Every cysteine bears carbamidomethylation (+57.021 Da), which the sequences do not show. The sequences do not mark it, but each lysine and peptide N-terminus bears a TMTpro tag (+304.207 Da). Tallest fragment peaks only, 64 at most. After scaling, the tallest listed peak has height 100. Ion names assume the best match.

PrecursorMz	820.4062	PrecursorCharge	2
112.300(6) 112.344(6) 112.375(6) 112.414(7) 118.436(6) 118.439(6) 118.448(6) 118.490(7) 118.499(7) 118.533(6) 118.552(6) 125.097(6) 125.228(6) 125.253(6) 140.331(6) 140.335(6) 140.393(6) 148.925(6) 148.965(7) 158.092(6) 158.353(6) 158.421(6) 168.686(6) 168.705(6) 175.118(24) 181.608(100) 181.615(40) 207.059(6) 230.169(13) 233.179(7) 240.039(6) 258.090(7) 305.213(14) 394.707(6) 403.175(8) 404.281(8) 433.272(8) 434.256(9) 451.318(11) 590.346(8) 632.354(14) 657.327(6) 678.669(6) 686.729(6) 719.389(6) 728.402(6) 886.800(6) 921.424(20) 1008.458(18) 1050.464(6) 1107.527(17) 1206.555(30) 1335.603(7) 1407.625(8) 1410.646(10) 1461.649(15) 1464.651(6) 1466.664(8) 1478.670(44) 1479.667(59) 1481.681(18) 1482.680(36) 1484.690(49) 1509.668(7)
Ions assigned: [(1206.555, "y10+"), (175.118, "y1+"), (921.424, "y7+"), (1008.458, "b6+"), (1107.527, "b7+"), (632.354, "y5+"), (305.213, "intact tag"), (434.256, "b1+"), (590.346, "b3+"), (403.175, "y3-NH3+"), (1050.464, "y8+"), (158.092, "y1-NH3+"), (719.389, "b4+")]
Matches:
* EGVECEVINMR, 0.99
Modifications: only the fixed ones | Chemical formula: C61[13C]7H115N17[15N]2O23S2 | Share of listed intensity explained: 22% | Bonds covered: 6 of 10 | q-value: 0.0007 | From protein: Pyruvate dehydrogenase E1 component subunit beta, mitochondrial (PDHB, P11177) | Organism: Homo sapiens | Order not shown by the fragments: G2-V3, C5-E6, I8-M10

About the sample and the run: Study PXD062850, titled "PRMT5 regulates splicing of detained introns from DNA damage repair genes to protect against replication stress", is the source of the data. Source organism: Homo sapiens. The sample: material: Merkel cell carcinoma cells. Protease used: trypsin. Spectra from Orbitrap Eclipse, fragmentation method HCD.